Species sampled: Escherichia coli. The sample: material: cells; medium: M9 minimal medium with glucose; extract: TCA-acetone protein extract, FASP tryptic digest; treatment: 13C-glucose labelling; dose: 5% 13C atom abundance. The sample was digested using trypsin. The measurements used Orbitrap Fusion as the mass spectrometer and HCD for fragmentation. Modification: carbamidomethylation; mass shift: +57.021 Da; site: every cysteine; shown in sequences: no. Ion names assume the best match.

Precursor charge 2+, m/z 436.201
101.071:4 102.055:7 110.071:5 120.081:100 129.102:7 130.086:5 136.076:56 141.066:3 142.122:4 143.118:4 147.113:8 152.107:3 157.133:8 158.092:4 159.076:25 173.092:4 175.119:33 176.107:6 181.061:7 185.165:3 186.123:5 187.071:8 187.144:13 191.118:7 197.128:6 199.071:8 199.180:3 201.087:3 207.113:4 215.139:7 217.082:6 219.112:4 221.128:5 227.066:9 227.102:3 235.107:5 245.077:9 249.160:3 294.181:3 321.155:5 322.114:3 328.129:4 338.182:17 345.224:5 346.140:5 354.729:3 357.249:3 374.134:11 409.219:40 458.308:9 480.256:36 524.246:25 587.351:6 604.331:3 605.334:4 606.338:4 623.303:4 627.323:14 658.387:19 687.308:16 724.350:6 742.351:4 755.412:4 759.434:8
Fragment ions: 102.055 [a1], 120.081 [imm. F], 136.076 [imm. Y], 158.092 [y1-NH3], 175.119 [y1], 191.118 [int. FA-CO], 207.113 [int. AY-CO], 217.082 [a2], 219.112 [int. FA], 227.066 [b2-H2O], 235.107 [int. AY], 245.077 [b2], 321.155 [y2-NH3], 338.182 [y2], 374.134 [b3-H2O], 409.219 [y3], 480.256 [y4], 627.323 [y5], 742.351 [y6]
Possible peptides: {"EDFAAYR": 0.99}
Modifications: none
Formula: C39H54N10O13
Calculated mass: 870.3872 Da
Explained intensity: 56%
Bond coverage: 6 of 6
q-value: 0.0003
Protein match: L-glyceraldehyde 3-phosphate reductase (gpr, Q8X529)
Location: 83-89
Taxon: Escherichia coli
Precursor neutral mass: 870.387 Da
Order not fixed by the main ion series: none
Probably co-isolated: LTAEIVAR, 2+, precursor 436.76. Ions: 215.139 [b2], 345.224 [y3], 458.308 [y4], 587.351 [y5], 658.387 [y6], 759.434 [y7]